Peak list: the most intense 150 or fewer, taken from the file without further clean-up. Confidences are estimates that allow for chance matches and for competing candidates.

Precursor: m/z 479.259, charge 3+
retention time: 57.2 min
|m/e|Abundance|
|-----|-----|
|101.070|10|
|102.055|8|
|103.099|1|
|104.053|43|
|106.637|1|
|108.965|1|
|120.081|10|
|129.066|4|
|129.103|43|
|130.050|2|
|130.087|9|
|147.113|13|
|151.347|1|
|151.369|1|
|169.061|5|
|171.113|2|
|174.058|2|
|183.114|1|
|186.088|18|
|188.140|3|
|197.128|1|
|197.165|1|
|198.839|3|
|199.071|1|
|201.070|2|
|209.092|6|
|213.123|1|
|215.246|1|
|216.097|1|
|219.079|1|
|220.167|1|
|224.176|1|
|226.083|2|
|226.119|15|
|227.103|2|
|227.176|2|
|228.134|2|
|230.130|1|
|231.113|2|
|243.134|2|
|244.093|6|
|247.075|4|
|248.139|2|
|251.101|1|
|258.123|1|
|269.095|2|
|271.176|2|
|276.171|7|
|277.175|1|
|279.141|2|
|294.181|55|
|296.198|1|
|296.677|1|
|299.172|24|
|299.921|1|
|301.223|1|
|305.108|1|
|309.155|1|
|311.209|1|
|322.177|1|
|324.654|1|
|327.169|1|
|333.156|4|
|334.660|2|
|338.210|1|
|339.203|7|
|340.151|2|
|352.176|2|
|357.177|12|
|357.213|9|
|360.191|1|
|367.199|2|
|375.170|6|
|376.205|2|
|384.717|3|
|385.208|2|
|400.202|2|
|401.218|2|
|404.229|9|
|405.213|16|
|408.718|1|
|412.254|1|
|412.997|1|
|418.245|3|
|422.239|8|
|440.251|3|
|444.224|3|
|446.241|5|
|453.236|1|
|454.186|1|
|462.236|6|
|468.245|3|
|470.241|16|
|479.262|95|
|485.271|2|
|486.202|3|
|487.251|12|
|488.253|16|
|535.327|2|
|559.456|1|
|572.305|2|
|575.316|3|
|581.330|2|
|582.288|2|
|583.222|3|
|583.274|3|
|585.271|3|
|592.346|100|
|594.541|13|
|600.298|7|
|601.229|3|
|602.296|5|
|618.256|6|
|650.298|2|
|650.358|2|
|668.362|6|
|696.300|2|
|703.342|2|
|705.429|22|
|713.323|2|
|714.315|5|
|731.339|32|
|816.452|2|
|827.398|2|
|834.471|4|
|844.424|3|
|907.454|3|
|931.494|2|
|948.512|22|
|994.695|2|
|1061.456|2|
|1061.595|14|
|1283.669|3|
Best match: MDKINELLGQFK
Match probability: 98%
Modified residues: none
Bonds covered: 9 of 11
Protein match: (R)-2-hydroxyglutaryl-CoA dehydratase subunit beta (hgdB, A0A0B7GRP3)
Protein positions: 1-12
Neutral mass: 1434.755 Da
Residues whose order the peaks leave open: M1-D2, L8-G9
Peaks accounted for: 101.070 = imm. Q, 102.055 = imm. E, 104.053 = imm. M, 120.081 = imm. F, 129.103 = y1-H2O, 130.087 = y1-NH3, 147.113 = y1, 171.113 = LG internal, 186.088 = GQ internal, 216.097 = NE-CO internal, 219.079 = a2, 226.083 = NE-H2O internal, 227.176 = LL internal, 228.134 = IN internal, 243.134 = EL internal, 244.093 = NE internal, 247.075 = b2, 276.171 = y2-H2O, 277.175 = y2-H2O isotope, 294.181 = y2, 296.677 = y5^2, 299.172 = LGQ internal, 333.156 = GQF internal, 357.177 = INE internal, 357.213 = DKI internal, 375.170 = b3, 404.229 = y3-H2O, 405.213 = y3-NH3, 412.254 = LLGQ internal, 422.239 = y3, 446.241 = LGQF internal, 462.236 = y4-NH3, 470.241 = b4-H2O, 479.262 = prec^3, 485.271 = KINE internal, 488.253 = b4, 575.316 = y5-NH3, 585.271 = b5-NH3, 592.346 = y5, 602.296 = b5, 703.342 = a6, 705.429 = y6, 713.323 = b6-H2O, 714.315 = b6-NH3, 731.339 = b6, 827.398 = b7-NH3, 834.471 = y7, 844.424 = b7, 931.494 = y8-NH3, 948.512 = y8, 1061.595 = y9

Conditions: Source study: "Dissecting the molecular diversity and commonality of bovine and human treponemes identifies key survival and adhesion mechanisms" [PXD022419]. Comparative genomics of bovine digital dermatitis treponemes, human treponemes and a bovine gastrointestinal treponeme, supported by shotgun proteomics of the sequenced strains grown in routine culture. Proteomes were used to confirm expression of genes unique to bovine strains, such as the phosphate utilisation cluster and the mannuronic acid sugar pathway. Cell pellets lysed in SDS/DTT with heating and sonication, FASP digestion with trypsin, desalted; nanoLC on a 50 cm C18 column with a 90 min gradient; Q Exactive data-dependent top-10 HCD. Enzymatic digestion was performed using trypsin. Data were collected on Q Exactive.